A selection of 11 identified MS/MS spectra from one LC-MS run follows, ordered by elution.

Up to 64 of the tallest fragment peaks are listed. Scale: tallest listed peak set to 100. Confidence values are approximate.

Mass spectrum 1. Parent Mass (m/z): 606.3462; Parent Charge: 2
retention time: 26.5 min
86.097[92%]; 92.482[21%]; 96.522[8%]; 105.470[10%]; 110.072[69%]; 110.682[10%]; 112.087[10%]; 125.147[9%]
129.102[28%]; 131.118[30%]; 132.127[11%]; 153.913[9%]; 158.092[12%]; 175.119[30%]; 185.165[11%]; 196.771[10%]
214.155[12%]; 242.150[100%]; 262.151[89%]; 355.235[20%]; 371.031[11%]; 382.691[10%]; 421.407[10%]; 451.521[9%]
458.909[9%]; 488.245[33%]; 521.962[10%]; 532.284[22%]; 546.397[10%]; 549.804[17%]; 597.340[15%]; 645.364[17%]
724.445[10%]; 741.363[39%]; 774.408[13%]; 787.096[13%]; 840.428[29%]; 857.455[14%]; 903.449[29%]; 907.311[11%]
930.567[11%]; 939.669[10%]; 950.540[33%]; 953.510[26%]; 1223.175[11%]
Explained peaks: {"y1 +R": 175.119, "y2 +S": 262.151, "y4 +PE": 488.245, "y8": 857.455, "y10^2+ +QL": 549.804, "b2 +IQ": 242.150, "b3 +L": 355.235, "b7": 724.445, "b9 +PE": 950.540, "y1-NH3": 158.092, "y7-NH3": 741.363, "y8-NH3": 840.428, "y9-NH3": 953.510, "a2": 214.155, "parent-H2O^2+": 597.340, "imm(L/I)": 86.097, "imm(R-NH3)": 112.087}
Putative peptide: IQLVGGRPESR, almost certain, 99%

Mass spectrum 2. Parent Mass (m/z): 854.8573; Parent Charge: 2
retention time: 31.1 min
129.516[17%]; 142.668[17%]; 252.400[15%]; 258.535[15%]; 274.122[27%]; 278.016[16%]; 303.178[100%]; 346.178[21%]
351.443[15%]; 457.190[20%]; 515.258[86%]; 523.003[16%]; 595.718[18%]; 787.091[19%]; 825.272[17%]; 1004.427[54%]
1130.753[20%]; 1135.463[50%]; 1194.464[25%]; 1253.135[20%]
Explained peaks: {"y2 +QR": 303.178, "y4 +PD": 515.258, "y9": 1004.427, "y10 +M": 1135.463, "b2 +IC[+57.0215]": 274.122, "b10": 1194.464}
Putative peptide: IC[+57.0215]YHMGSETDPDQR, highly likely, 90%

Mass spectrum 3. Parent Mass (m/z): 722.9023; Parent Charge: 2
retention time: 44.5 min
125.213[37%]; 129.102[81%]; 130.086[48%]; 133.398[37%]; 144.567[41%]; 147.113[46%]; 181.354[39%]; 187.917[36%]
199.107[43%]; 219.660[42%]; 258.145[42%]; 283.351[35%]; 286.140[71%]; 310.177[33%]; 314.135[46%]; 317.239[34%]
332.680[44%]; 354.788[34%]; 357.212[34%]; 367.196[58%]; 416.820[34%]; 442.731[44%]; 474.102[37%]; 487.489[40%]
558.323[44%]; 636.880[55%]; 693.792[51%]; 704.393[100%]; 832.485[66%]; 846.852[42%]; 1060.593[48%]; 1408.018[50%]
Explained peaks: {"y1 +K": 147.113, "y7": 704.393, "y8 +K": 832.485, "y10 +DI": 1060.593, "y12^2+ +IV": 636.880, "b3 +GDI": 286.140, "y1-H2O": 129.102, "y1-NH3": 130.086, "b4-H2O": 367.196, "a3": 258.145, "int DIK": 357.212}
Putative peptide: GDIVDIKGTGTIQK, highly likely, 90%

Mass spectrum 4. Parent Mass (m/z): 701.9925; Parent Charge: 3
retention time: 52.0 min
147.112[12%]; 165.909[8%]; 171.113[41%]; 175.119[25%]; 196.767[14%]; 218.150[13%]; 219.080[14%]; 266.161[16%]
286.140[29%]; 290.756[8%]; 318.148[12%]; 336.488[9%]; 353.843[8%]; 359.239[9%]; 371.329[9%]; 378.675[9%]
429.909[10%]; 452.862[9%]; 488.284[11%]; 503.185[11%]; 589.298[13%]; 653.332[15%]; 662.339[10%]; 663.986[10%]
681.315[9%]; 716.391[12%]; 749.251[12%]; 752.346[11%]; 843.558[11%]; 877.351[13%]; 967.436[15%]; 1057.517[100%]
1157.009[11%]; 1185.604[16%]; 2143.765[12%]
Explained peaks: {"y1 +R": 175.119, "y3 +LA": 359.239, "y4 +E": 488.284, "y6 +EV": 716.391, "y9 +PED": 1057.517, "y10 +K": 1185.604, "y16^2+": 967.436, "b2 +AV": 171.113, "b3 +D": 286.140, "y11-NH3^2+": 653.332, "int MS": 219.080, "int HK": 266.161, "int SYDH": 503.185}
Putative peptide: AVDMSYDHKPEDEVELAR, highly likely, 90%

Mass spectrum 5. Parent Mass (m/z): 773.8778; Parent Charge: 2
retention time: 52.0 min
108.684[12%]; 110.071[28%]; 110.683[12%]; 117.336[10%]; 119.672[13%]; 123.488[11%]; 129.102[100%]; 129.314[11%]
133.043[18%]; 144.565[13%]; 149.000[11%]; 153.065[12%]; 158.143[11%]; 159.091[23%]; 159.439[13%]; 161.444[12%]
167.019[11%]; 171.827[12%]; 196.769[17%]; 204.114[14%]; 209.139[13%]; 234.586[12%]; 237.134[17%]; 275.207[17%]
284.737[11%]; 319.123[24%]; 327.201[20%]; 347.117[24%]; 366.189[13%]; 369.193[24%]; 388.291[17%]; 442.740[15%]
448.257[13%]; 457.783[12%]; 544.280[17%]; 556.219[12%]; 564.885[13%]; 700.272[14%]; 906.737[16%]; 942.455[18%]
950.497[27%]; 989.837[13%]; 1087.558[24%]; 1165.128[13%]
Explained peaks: {"y2 +KK": 275.207, "y3 +L": 388.291, "y8": 950.497, "y9 +H": 1087.558, "y9^2+": 544.280, "b2 +WC[+57.0215]": 347.117, "y1-H2O": 129.102, "a2": 319.123, "imm(H)": 110.071, "imm(C(cam))": 133.043, "imm(W)": 159.091}
Putative peptide: WC[+57.0215]LHSIC[+57.0215]SDLKK, highly likely, 90%

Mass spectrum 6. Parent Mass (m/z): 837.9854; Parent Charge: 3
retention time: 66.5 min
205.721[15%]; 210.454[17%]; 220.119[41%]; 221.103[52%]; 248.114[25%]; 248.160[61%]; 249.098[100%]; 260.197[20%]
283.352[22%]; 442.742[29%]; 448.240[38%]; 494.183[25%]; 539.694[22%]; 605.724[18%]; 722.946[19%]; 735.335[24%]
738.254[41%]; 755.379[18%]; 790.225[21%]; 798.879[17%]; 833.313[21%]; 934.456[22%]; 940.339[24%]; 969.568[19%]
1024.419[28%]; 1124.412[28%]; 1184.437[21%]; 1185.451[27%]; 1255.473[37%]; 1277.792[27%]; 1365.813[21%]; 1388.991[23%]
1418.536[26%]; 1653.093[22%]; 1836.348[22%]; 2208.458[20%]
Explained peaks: {"y2 +TK": 248.160, "y4 +AE": 448.240, "y9": 1184.437, "y10 +A": 1255.473, "y11 +Y": 1418.536, "b2-H2O": 248.114, "b2-NH3": 249.098, "b4-H2O": 494.183, "b6-NH3": 738.254}
Putative peptide: QHMDNEMAHYAC[+57.0215]DC[+57.0215]WDAETK, highly likely, 90%

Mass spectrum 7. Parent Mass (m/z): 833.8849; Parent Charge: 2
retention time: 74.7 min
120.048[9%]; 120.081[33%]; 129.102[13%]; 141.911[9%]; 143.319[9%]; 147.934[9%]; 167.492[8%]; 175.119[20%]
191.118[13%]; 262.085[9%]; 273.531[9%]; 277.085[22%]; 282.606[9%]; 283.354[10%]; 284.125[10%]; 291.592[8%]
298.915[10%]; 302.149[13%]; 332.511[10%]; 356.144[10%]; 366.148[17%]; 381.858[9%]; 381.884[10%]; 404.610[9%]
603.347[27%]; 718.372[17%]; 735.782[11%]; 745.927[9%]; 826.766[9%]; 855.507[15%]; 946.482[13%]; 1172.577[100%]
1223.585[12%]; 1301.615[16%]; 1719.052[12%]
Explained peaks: {"y1 +R": 175.119, "y5": 603.347, "y6 +D": 718.372, "y8 +EV": 946.482, "y10 +PE": 1172.577, "y11 +E": 1301.615, "b3 +FAM[+15.9949]": 366.148, "b3-CH4SO": 302.149, "a2": 191.118, "int M[+15.9949]E": 277.085, "int EPE": 356.144, "imm(F)": 120.081}
Putative peptide: FAM[+15.9949]EPEEVDSEVLR, highly likely, 90%

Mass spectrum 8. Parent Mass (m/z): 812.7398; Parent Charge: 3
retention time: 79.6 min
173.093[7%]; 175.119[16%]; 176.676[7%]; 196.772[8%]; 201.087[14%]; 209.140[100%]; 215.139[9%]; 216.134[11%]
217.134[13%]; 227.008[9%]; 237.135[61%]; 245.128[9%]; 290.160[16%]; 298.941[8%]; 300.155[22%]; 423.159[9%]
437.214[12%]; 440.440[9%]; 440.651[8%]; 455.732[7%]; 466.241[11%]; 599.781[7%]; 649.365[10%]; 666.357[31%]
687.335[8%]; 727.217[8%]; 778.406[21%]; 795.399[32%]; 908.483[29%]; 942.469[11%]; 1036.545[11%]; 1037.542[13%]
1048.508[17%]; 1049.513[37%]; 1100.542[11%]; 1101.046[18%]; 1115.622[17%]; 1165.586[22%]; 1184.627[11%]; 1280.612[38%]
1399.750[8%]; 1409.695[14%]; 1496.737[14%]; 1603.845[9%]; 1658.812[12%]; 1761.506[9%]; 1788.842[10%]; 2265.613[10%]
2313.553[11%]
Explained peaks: {"y1 +R": 175.119, "y3 +YQ": 466.241, "y5 +SL": 666.357, "y6 +E": 795.399, "y7 +L": 908.483, "y8 +Q": 1036.545, "y9 +E": 1165.586, "y10 +D": 1280.612, "y13 +YSK": 1658.812, "y18^2+": 1100.542, "b2 +HV": 237.135, "b4 +AE": 437.214, "b6 +VL": 649.365, "b7 +E": 778.406, "b3-H2O": 290.160, "a2": 209.140, "int AE-CO": 173.093, "int AE": 201.087, "int SK": 216.134, "int VAE": 300.155, "y8 13C": 1037.542, "y18^2+ 13C": 1101.046}
Putative peptide: HVAEVLEYSKDEQLESLYQR, almost certain, 99%

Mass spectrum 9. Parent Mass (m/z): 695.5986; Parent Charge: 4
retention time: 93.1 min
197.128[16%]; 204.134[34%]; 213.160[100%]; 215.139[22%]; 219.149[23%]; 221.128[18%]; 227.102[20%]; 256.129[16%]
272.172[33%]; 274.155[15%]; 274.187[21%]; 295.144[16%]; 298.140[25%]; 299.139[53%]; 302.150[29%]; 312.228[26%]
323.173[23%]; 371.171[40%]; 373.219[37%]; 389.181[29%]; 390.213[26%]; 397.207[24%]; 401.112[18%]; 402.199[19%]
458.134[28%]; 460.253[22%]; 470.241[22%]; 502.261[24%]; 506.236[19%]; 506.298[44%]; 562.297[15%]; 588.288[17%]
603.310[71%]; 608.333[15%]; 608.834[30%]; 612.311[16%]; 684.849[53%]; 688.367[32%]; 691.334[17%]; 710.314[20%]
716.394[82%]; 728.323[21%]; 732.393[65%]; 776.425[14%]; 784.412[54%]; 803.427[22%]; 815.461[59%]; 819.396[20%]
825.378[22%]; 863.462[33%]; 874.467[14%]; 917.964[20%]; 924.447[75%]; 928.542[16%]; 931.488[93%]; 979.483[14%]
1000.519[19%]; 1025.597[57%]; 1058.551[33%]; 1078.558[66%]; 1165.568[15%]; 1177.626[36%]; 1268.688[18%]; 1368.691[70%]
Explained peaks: {"y2 +GK": 204.134, "y3 +W": 390.213, "y5 +TA": 562.297, "y7 +TI": 776.425, "y8 +S": 863.462, "y9 +H": 1000.519, "y13": 1368.691, "y13^2+": 684.849, "b6": 728.323, "b7 +P": 825.378, "b8 +V": 924.447, "b6-H2O": 710.314, "a2": 299.139, "int PGF": 302.150, "int PGFS": 389.181, "int GTKD": 402.199, "int PAAEH": 506.236}
Putative peptide: YYGTKDPVPGFSVPAAEHSTITAWGK, highly likely, 90%
Likely co-fragmented peptide: KYPAEVIQEPLVLTEPTR, charge 3, m/z 695.05; its peaks: y3 373.219, b4 460.253, y4 502.261, y5 603.310, b6 688.367, y6 716.394, y7 815.461, y8 928.542, y9 1025.597, b9 1058.551, b11 1268.688

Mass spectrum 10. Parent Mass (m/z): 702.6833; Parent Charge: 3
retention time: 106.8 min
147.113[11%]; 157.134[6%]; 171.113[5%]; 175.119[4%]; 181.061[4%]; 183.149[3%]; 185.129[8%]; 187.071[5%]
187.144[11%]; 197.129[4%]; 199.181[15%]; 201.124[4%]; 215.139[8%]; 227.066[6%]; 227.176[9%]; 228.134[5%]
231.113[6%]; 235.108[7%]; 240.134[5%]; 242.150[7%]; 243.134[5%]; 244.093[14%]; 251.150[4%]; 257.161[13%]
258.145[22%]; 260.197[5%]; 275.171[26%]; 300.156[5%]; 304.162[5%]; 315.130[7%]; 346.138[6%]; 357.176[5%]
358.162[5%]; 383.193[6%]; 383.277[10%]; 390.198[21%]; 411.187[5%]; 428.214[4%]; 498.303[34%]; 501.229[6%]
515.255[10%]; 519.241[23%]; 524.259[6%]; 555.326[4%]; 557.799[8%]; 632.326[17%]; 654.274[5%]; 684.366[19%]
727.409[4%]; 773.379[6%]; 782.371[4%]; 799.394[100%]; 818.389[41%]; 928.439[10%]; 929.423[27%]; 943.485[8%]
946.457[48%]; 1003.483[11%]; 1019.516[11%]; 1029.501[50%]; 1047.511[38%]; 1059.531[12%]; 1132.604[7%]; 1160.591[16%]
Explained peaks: {"y1 +K": 147.113, "y2 +Q": 275.171, "y3 +D": 390.198, "y4 +E": 519.241, "y5 +L": 632.326, "y7 +DA": 818.389, "y9 +LQ": 1059.531, "b3 +RLL": 383.277, "b4 +D": 498.303, "b5 +G": 555.326, "b6 +E": 684.366, "b7 +D": 799.394, "b8 +F": 946.457, "b9 +T": 1047.511, "b9^2+": 524.259, "b10 +L": 1160.591, "y2-H2O": 257.161, "y2-NH3": 258.145, "y4-H2O": 501.229, "b7-NH3": 782.371, "b9-H2O": 1029.501, "b9-H2O^2+": 515.255, "a9": 1019.516, "a10": 1132.604, "int AL-CO": 157.134, "int AL": 185.129, "int GE": 187.071, "int TL-CO": 187.144, "int TL-H2O": 197.129, "int LL-CO": 199.181, "int TL": 215.139, "int LL": 227.176, "int LQ": 242.150, "int LE": 243.134, "int QD": 244.093, "int DAL": 300.156, "int QDA": 315.130, "int LQD": 357.176, "int LED": 358.162, "int LQDA": 428.214}
Putative peptide: RLLDGEDFTLQDALEDQK, almost certain, 99%

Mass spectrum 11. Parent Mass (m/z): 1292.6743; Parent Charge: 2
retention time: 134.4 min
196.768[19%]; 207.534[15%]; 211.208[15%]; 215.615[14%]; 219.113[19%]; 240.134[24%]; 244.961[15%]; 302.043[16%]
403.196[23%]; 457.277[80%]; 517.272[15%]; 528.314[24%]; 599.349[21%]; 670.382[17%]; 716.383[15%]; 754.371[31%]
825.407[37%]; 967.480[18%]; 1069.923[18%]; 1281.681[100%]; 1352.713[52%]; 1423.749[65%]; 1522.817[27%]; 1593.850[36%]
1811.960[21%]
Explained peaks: {"y5": 457.277, "y6 +A": 528.314, "y7 +A": 599.349, "y8 +A": 670.382, "y15": 1281.681, "y16 +A": 1352.713, "y17 +A": 1423.749, "y18 +V": 1522.817, "y19 +A": 1593.850, "y21 +FA": 1811.960, "b2 +AF": 219.113, "int AAP": 240.134, "int PSAF": 403.196}
Putative peptide: AFLADPSAFAAVAAPAAAAETAAAPAAAK, highly likely, 90%

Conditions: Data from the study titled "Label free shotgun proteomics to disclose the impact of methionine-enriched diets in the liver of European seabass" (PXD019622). Source organism: Dicentrarchus labrax. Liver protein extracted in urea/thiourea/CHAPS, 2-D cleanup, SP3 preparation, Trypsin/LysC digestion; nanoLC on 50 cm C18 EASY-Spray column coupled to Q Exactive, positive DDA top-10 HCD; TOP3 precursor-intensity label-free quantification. Sample conditions: material: liver; time: 85 days of feeding. Protein digestion was performed with trypsin. Note that the instrument was Q Exactive.